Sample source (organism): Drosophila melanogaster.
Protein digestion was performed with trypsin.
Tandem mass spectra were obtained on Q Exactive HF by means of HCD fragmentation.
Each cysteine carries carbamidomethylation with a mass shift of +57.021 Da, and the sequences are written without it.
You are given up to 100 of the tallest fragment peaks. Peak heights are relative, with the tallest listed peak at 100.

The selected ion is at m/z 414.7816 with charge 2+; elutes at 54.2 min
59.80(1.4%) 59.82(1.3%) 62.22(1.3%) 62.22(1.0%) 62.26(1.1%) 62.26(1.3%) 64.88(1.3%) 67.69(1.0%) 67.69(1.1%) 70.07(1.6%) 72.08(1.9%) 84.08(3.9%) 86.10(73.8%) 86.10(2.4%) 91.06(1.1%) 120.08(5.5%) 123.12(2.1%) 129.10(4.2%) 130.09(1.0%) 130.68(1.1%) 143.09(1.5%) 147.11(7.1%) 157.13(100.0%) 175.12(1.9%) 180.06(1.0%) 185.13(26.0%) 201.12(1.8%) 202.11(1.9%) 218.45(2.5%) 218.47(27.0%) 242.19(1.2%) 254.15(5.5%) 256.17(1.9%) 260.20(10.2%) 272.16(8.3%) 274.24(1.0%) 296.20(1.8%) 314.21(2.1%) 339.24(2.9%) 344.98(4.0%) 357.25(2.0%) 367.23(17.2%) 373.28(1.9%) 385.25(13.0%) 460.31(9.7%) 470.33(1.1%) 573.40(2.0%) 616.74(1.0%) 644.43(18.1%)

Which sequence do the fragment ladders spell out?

Precursor record: m/z 414.7816 | charge 2+ | neutral mass 827.549 Da.

y ladder as read from the C-terminus, with water plus a proton (19.018) as the base:
y1 147.11: +128.09 = K
y2 260.20: +113.09 = L/I
y3 373.28: +113.08 = L/I
y4 460.31: +87.03 = S
y5 573.40: +113.09 = L/I
y6 644.43: +71.03 = A
The gap from the last y ion to the whole peptide (MH+) is 184.13, which corresponds to a gap that could be A + L/I

b ladder, read from the N-terminal end, beginning with a proton (1.007):
b2 185.13: +184.12 = a gap that could be A + L/I
b3 256.17: +71.04 = A

Putting the steps together: <184.12>ALSLLK. This is not a full sequence. I and L are not distinguished.

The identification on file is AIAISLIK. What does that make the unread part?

The gap of 184.12 is AI, calculated 184.121.
The peptide's calculated mass is 827.548 Da.

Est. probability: 99%
Peak identities: {"157.13": "a2", "86.10": "imm L/I", "185.13": "b2", "644.43": "y6", "385.25": "int IAIS", "260.20": "y2", "460.31": "y4", "272.16": "int AIS", "147.11": "y1", "254.15": "int AIS-H2O", "129.10": "y1-H2O", "84.08": "imm K-NH3", "314.21": "y6-NH3²⁺", "573.40": "y5", "256.17": "b3", "373.28": "y3", "201.12": "int IS", "242.19": "y2-H2O", "130.09": "y1-NH3"}